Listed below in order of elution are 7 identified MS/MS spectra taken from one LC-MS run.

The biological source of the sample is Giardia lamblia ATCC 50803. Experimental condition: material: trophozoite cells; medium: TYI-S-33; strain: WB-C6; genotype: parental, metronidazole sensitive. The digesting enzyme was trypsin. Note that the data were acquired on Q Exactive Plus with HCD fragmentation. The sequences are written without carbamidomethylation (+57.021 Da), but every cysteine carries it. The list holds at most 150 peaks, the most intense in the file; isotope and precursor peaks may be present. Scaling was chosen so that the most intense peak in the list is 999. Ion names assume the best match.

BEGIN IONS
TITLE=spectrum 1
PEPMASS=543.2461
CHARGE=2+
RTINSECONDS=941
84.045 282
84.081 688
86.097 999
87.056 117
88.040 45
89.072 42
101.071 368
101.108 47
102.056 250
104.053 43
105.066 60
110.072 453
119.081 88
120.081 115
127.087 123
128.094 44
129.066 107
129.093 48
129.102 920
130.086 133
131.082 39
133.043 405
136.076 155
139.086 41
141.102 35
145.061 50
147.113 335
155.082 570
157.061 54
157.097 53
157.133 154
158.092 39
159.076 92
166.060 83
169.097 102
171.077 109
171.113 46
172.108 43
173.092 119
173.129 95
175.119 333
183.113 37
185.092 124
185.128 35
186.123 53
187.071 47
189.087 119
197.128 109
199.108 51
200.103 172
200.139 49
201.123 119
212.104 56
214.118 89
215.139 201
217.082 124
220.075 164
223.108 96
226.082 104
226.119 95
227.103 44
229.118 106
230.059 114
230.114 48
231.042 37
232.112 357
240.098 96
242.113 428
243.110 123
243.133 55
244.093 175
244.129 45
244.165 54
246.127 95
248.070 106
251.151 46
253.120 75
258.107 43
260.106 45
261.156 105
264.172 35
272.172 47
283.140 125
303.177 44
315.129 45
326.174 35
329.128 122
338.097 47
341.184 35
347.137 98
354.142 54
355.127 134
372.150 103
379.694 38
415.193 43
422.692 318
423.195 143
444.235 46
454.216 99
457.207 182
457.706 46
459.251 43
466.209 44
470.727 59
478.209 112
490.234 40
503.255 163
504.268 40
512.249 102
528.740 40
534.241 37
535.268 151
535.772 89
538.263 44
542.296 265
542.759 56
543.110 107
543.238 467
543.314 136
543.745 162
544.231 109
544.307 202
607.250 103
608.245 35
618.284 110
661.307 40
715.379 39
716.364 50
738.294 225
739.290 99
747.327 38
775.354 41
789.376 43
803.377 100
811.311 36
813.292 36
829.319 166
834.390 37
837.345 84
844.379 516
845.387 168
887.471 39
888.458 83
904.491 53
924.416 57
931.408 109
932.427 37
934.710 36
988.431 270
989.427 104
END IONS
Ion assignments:
| m/z | ion |
|---|---|
| 175.119 | y1 +R |
| 303.177 | y2 +Q |
| 503.255 | y4 +EA |
| 618.284 | y5 +D |
| 747.327 | y6 +E |
| 844.379 | y7 +P |
| 422.692 | y7^2 |
| 931.408 | y8 +S |
| 466.209 | y8^2 |
| 988.431 | y9 +G |
| 155.082 | b2 +PG |
| 242.113 | b3 +S |
| 158.092 | y1-NH3 |
| 457.207 | y8-H2O^2 |
| 127.087 | a2 |
| 214.118 | a3 |
| 534.241 | precursor-H2O^2 |
| 84.045 | E-H2O immonium |
| 88.040 | D immonium |
| 101.071 | Q immonium |
| 102.056 | E immonium |
| 423.195 | y7^2 isotope |
| 457.706 | y8-H2O^2 isotope |
| 845.387 | y7 isotope |
| 989.427 | y9 isotope |
Interpretation: PGSPEDEAQR
Confidence in the match: secure, 99%

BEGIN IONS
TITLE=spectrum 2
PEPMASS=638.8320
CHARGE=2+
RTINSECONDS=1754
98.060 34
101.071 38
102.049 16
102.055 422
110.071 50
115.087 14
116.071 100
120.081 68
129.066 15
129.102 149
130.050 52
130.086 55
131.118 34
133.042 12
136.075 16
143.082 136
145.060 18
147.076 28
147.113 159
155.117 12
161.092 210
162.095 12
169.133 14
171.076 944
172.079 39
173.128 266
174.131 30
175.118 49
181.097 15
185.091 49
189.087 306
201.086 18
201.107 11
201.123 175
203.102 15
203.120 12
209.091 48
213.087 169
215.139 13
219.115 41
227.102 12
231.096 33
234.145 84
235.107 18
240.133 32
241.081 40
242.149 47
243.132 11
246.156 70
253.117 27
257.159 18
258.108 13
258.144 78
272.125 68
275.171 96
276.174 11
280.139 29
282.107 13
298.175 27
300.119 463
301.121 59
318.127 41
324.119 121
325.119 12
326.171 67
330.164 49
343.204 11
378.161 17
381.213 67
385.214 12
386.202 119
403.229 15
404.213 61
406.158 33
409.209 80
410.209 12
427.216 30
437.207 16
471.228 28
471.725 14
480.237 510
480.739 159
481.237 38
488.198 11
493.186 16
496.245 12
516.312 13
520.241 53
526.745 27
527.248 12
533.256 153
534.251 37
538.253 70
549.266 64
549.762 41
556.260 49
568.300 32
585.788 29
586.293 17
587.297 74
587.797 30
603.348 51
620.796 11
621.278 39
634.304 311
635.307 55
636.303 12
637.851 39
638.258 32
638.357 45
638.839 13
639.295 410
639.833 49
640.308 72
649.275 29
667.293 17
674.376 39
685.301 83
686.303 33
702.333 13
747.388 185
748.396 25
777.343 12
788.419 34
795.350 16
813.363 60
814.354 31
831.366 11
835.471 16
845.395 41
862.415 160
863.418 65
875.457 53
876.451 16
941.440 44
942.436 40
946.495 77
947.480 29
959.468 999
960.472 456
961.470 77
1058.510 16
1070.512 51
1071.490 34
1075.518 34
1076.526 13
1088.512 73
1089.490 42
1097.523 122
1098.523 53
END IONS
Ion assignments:
| m/z | ion |
|---|---|
| 147.113 | y1 +K |
| 275.171 | y2 +Q |
| 403.229 | y3 +Q |
| 516.312 | y4 +L |
| 603.348 | y5 +S |
| 674.376 | y6 +A |
| 788.419 | y7 +N |
| 875.457 | y8 +S |
| 946.495 | y9 +A |
| 1075.518 | y10 +E |
| 201.123 | b2 +SL |
| 330.164 | b3 +E |
| 129.102 | y1-H2O |
| 130.086 | y1-NH3 |
| 257.159 | y2-H2O |
| 258.144 | y2-NH3 |
| 386.202 | y3-NH3 |
| 1058.510 | y10-NH3 |
| 173.128 | a2 |
| 101.071 | Q immonium |
| 102.055 | E immonium |
| 174.131 | a2 isotope |
| 276.174 | y2 isotope |
| 1076.526 | y10 isotope |
Interpretation: SLEASNASLQQK via the M+1 peak
Confidence in the match: probable, 90%

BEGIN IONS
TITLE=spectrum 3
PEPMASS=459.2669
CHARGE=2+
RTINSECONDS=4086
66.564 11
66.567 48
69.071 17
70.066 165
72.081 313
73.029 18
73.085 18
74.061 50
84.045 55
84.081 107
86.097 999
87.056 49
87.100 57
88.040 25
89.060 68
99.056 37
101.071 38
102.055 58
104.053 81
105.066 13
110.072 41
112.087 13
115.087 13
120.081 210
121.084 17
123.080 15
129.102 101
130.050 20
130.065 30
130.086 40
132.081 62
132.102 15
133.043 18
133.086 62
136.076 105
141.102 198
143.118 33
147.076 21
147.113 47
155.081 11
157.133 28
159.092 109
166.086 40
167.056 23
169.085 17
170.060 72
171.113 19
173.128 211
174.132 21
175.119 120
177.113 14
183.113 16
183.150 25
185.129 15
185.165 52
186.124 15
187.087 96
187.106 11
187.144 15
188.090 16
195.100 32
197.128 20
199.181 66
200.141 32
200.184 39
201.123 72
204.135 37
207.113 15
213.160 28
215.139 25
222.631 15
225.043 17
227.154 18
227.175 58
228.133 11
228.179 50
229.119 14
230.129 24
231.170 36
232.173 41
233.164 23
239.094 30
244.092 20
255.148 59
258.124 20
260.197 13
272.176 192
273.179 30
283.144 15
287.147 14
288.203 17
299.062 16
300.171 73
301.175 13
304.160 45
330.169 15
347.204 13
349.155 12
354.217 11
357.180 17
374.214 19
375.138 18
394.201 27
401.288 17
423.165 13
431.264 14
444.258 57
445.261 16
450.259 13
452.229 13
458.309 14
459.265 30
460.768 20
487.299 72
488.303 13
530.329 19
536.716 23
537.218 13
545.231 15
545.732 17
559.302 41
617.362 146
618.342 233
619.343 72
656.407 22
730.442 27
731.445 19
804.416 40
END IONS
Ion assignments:
| m/z | ion |
|---|---|
| 175.119 | y1 +R |
| 288.203 | y2 +L |
| 401.288 | y3 +I |
| 530.329 | y4 +E |
| 617.362 | y5 +S |
| 730.442 | y6 +I |
| 300.171 | b2 +WI |
| 272.176 | a2 |
| 330.169 | internal ISE |
| 84.045 | E-H2O immonium |
| 86.097 | L/I immonium |
| 102.055 | E immonium |
| 112.087 | R-NH3 immonium |
| 159.092 | W immonium |
| 87.100 | L/I immonium isotope |
| 273.179 | a2 isotope |
| 301.175 | b2 isotope |
| 731.445 | y6 isotope |
Interpretation: WISEILR via the M+1 peak
Confidence in the match: probable, 95%

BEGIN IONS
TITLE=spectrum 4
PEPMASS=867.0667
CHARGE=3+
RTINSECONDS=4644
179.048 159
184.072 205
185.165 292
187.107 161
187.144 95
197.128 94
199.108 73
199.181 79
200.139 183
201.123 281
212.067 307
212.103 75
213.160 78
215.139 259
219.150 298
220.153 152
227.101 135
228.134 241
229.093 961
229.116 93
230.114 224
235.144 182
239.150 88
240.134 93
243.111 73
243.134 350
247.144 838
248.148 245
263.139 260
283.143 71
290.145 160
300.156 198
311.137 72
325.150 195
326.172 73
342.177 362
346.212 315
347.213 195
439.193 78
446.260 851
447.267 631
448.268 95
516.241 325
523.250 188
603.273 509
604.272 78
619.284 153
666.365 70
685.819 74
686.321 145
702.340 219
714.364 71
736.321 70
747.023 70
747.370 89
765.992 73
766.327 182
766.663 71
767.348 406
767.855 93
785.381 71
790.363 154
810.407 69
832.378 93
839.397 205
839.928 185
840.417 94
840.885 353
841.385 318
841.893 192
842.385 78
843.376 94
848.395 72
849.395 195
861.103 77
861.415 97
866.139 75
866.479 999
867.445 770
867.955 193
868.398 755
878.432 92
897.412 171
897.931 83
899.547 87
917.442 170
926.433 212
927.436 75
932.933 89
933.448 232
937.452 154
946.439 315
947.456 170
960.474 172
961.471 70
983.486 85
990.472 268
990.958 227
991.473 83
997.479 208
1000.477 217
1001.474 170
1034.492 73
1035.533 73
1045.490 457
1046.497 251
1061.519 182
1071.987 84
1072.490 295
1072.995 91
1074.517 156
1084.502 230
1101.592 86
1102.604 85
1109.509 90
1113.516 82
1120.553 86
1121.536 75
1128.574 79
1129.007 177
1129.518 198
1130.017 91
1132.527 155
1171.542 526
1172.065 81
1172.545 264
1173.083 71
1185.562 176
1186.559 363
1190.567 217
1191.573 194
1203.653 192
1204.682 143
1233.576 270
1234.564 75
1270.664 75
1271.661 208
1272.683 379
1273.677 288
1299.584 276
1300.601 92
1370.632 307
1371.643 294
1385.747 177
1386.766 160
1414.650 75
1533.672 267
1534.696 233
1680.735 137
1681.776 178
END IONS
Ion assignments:
| m/z | ion |
|---|---|
| 290.145 | y2 +DR |
| 516.241 | y4 +PE |
| 603.273 | y5 +S |
| 702.340 | y6 +V |
| 839.397 | y7 +H |
| 926.433 | y8 +S |
| 997.479 | y9 +A |
| 1084.502 | y10 +S |
| 1171.542 | y11 +S |
| 1370.632 | y13 +AQ |
| 685.819 | y13^2 |
| 1533.672 | y14 +Y |
| 767.348 | y14^2 |
| 1680.735 | y15 +F |
| 840.885 | y15^2 |
| 897.412 | y16^2 +L |
| 932.933 | y17^2 +A |
| 990.472 | y18^2 +D |
| 1071.987 | y19^2 +Y |
| 1129.007 | y20^2 +N |
| 1185.562 | y21^2 +L |
| 229.093 | b2 +NN |
| 342.177 | b3 +L |
| 619.284 | b5 +NY |
| 1299.584 | b11 |
| 832.378 | y15-NH3^2 |
| 1233.576 | y22-H2O^2 |
| 212.067 | b2-NH3 |
| 325.150 | b3-NH3 |
| 439.193 | b4-NH3 |
| 300.156 | internal DAL |
| 604.272 | y5 isotope |
| 686.321 | y13^2 isotope |
| 767.855 | y14^2 isotope |
| 841.385 | y15^2 isotope |
| 841.893 | y15^2 2nd isotope |
| 927.436 | y8 isotope |
| 1072.490 | y19^2 isotope |
| 1072.995 | y19^2 2nd isotope |
| 1129.518 | y20^2 isotope |
| 1130.017 | y20^2 2nd isotope |
| 1172.545 | y11 isotope |
| 1371.643 | y13 isotope |
Interpretation: NNLNYDALFYAQSSASHVSPEDR via the M+1 peak
Confidence in the match: secure, 99%

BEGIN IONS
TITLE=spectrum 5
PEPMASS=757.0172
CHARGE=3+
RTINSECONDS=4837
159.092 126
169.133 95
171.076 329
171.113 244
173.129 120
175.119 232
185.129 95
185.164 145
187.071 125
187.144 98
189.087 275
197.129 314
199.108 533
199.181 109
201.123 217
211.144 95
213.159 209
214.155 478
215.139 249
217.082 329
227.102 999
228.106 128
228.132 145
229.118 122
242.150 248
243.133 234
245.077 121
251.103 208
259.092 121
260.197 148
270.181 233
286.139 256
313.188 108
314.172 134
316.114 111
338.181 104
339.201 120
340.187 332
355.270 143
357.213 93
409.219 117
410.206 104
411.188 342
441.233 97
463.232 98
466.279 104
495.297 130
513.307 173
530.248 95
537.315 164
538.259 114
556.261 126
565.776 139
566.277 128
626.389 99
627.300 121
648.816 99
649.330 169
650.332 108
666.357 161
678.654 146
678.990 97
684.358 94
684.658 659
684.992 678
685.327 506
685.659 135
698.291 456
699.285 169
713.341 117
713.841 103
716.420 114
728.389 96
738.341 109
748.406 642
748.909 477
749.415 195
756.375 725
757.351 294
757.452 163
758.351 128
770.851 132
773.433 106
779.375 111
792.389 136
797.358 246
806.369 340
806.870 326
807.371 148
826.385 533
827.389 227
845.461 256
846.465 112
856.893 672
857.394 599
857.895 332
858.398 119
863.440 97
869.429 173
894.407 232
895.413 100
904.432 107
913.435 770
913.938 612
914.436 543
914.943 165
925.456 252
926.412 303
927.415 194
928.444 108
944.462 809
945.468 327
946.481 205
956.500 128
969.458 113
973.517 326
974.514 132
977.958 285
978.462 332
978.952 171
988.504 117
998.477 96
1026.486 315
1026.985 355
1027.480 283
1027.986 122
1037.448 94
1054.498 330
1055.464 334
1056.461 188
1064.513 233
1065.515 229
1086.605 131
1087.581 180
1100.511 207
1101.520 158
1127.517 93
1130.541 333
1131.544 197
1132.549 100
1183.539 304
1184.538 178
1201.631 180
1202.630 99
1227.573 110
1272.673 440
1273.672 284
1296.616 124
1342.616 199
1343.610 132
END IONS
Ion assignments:
| m/z | ion |
|---|---|
| 466.279 | y3 +YRK |
| 537.315 | y4 +A |
| 666.357 | y5 +E |
| 826.385 | y6 +C |
| 925.456 | y7 +V |
| 463.232 | y7^2 |
| 1054.498 | y8 +E |
| 1183.539 | y9 +E |
| 1296.616 | y10 +L |
| 648.816 | y10^2 |
| 713.341 | y11^2 +E |
| 770.851 | y12^2 +D |
| 806.369 | y13^2 +A |
| 856.893 | y14^2 +T |
| 913.435 | y15^2 +L |
| 977.958 | y16^2 +E |
| 1026.486 | y17^2 +P |
| 684.658 | y17^3 |
| 217.082 | b2 +TD |
| 556.261 | b5 +PEL |
| 649.330 | y5-NH3 |
| 797.358 | y13-H2O^2 |
| 904.432 | y15-H2O^2 |
| 189.087 | a2 |
| 286.139 | a3 |
| 316.114 | internal ADE |
| 340.187 | internal PEL |
| 441.233 | internal PELT |
| 627.300 | internal PELTAD |
| 650.332 | y5-NH3 isotope |
| 684.992 | y17^3 isotope |
| 685.327 | y17^3 2nd isotope |
| 685.659 | y17^3 3rd isotope |
| 713.841 | y11^2 isotope |
| 806.870 | y13^2 isotope |
| 807.371 | y13^2 2nd isotope |
| 827.389 | y6 isotope |
| 857.394 | y14^2 isotope |
| 857.895 | y14^2 2nd isotope |
| 858.398 | y14^2 3rd isotope |
| 913.938 | y15^2 isotope |
| 914.436 | y15^2 2nd isotope |
| 914.943 | y15^2 3rd isotope |
| 978.462 | y16^2 isotope |
| 1026.985 | y17^2 isotope |
| 1027.480 | y17^2 2nd isotope |
| 1027.986 | y17^2 3rd isotope |
| 1184.538 | y9 isotope |
Interpretation: TDPELTADELEEVCEAYRK via the M+1 peak
Confidence in the match: secure, 99%

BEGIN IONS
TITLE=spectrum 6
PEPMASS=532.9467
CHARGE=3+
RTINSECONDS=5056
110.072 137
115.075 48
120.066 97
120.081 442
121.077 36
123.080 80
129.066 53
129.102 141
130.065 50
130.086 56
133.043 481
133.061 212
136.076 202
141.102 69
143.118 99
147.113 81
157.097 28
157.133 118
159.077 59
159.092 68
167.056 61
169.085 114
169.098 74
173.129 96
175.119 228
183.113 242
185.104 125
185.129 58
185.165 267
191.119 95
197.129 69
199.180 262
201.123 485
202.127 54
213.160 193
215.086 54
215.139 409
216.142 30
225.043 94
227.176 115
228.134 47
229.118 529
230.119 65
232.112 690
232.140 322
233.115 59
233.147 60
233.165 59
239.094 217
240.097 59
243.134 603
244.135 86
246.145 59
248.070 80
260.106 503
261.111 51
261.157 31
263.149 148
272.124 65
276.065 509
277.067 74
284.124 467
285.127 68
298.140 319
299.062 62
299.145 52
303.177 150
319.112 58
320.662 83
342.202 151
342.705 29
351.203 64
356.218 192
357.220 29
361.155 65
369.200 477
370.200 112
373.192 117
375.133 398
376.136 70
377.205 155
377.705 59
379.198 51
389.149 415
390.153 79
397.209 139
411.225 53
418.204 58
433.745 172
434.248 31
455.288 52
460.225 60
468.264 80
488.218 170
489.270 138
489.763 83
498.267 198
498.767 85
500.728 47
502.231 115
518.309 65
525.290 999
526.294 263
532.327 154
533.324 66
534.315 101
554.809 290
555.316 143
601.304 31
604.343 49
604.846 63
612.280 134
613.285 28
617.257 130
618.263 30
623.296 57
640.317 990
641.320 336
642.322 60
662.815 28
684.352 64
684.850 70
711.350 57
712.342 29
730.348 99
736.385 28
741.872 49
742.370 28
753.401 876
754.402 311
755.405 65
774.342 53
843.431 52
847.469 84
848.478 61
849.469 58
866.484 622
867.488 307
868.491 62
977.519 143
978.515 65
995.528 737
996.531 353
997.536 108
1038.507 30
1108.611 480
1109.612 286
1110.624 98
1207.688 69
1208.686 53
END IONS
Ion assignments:
| m/z | ion |
|---|---|
| 175.119 | y1 +R |
| 232.140 | y2 +G |
| 369.200 | y3 +H |
| 185.104 | y3^2 |
| 468.264 | y4 +V |
| 525.290 | y5 +G |
| 263.149 | y5^2 |
| 640.317 | y6 +D |
| 320.662 | y6^2 |
| 753.401 | y7 +L |
| 377.205 | y7^2 |
| 866.484 | y8 +L |
| 433.745 | y8^2 |
| 995.528 | y9 +E |
| 498.267 | y9^2 |
| 1108.611 | y10 +I |
| 554.809 | y10^2 |
| 1207.688 | y11 +V |
| 604.343 | y11^2 |
| 684.352 | y12^2 +C |
| 741.872 | y13^2 +D |
| 229.118 | b2 +ID |
| 389.149 | b3 +C |
| 488.218 | b4 +V |
| 601.304 | b5 +I |
| 730.348 | b6 +E |
| 843.431 | b7 +L |
| 623.296 | y6-NH3 |
| 977.519 | y9-H2O |
| 201.123 | a2 |
| 361.155 | a3 |
| 460.225 | a4 |
| 129.102 | internal GV-CO |
| 157.097 | internal GV |
| 185.165 | internal VI-CO |
| 199.180 | internal LL-CO |
| 213.160 | internal VI |
| 215.139 | internal IE-CO |
| 227.176 | internal LL |
| 232.112 | internal CV-CO |
| 243.134 | internal IE |
| 248.070 | internal DC-CO |
| 260.106 | internal CV |
| 272.124 | internal DGV |
| 276.065 | internal DC |
| 342.202 | internal VIE |
| 356.218 | internal IEL |
| 373.192 | internal CVI |
| 375.133 | internal DCV |
| 455.288 | internal VIEL |
| 502.231 | internal CVIE |
| 110.072 | H immonium |
| 133.043 | C(cam) immonium |
| 202.127 | a2 isotope |
| 216.142 | internal IE-CO isotope |
| 230.119 | b2 isotope |
| 233.115 | internal CV-CO isotope |
| 244.135 | internal IE isotope |
| 261.111 | internal CV isotope |
| 277.067 | internal DC isotope |
| 357.220 | internal IEL isotope |
| 370.200 | y3 isotope |
| 376.136 | internal DCV isotope |
| 377.705 | y7^2 isotope |
| 390.153 | b3 isotope |
| 434.248 | y8^2 isotope |
| 498.767 | y9^2 isotope |
| 526.294 | y5 isotope |
| 604.846 | y11^2 isotope |
| 641.320 | y6 isotope |
| 642.322 | y6 2nd isotope |
| 684.850 | y12^2 isotope |
| 742.370 | y13^2 isotope |
| 754.402 | y7 isotope |
| 755.405 | y7 2nd isotope |
| 867.488 | y8 isotope |
| 868.491 | y8 2nd isotope |
| 978.515 | y9-H2O isotope |
| 996.531 | y9 isotope |
| 997.536 | y9 2nd isotope |
| 1109.612 | y10 isotope |
| 1110.624 | y10 2nd isotope |
| 1208.686 | y11 isotope |
Interpretation: IDCVIELLDGVHGR via the M+1 peak
Confidence in the match: secure, 99%

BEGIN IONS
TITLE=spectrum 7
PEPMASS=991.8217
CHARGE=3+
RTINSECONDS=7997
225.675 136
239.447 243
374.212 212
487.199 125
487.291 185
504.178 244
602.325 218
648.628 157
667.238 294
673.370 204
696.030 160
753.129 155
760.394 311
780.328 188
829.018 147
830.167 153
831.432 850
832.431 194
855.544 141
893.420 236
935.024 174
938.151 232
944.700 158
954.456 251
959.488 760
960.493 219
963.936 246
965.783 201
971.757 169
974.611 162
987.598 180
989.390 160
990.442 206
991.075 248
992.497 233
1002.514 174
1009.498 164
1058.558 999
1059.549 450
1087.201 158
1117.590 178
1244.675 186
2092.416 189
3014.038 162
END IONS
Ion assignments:
| m/z | ion |
|---|---|
| 374.212 | y3 +AQR |
| 487.291 | y4 +I |
| 602.325 | y5 +D |
| 673.370 | y6 +A |
| 760.394 | y7 +S |
| 831.432 | y8 +A |
| 959.488 | y9 +Q |
| 1058.558 | y10 +V |
| 1244.675 | y12 +SV |
| 504.178 | b4 |
| 667.238 | b5 +Y |
| 780.328 | b6 +L |
| 893.420 | b7 +L |
| 832.431 | y8 isotope |
| 960.493 | y9 isotope |
Interpretation: DVCEYLLNESVYELSVVQASADIAQR via the M+2 peak
Confidence in the match: secure, 98%